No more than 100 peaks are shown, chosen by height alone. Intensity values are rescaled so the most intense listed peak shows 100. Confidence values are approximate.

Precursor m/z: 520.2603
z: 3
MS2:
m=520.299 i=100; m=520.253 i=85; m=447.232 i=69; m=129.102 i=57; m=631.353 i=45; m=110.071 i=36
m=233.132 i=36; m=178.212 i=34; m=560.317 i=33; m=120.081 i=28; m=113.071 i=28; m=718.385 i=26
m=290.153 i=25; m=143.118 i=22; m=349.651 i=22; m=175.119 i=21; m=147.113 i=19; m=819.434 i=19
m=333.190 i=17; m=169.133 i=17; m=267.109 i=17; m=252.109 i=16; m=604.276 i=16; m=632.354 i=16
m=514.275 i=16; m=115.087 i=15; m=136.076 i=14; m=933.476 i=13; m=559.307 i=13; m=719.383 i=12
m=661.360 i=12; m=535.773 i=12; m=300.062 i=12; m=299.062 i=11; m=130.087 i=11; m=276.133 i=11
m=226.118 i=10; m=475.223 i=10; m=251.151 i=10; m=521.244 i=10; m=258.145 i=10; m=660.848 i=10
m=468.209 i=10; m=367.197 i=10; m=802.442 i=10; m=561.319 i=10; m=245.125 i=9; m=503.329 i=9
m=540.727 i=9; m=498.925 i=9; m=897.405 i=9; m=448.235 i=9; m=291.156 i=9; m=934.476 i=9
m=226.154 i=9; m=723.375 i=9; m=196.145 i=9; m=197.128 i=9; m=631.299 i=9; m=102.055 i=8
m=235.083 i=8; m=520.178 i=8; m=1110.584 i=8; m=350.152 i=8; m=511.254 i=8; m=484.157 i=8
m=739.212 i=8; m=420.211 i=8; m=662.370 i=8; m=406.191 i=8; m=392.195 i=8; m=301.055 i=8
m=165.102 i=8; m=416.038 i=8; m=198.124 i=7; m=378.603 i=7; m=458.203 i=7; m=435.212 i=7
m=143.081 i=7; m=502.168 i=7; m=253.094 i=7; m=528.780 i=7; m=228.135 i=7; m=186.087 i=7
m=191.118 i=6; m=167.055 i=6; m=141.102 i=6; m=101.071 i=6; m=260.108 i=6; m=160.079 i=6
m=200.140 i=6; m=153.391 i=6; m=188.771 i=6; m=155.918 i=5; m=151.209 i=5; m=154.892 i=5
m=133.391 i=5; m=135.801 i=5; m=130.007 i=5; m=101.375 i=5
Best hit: M(+15.99)IIN(+0.98)HNTSAINASR [0.95]
PTMs: oxidation on M1 and deamidation on N4
Theoretical neutral mass: 1557.7569 Da
Backbone bonds with an ion: 9 of 13
Precursor neutral mass: 1557.759 Da
Stretches of unproven order: M1-N4, A12-S13
Assignments: 175.119: y1 +R; 333.190: y3 +AS; 447.232: y4 +N; 560.317: y5 +I; 631.353: y6 +A; 718.385: y7 +S; 819.434: y8 +T; 933.476: y9 +N; 535.773: y10^2+ +H; 245.125: y2-NH3; 197.128: b2-CH4SO; 233.132: a2; 498.925: prec-CH4SO^3+; 520.253: prec^3+; 110.071: H immonium; 448.235: y4 isotope; 561.319: y5 isotope; 632.354: y6 isotope; 719.383: y7 isotope; 934.476: y9 isotope

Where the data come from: The origin of the sample is Borreliella burgdorferi. The sample: run type: fraction series; strain: B31-5A4; extract: total proteome, high pH reversed-phase fractionation; fraction: fraction 2.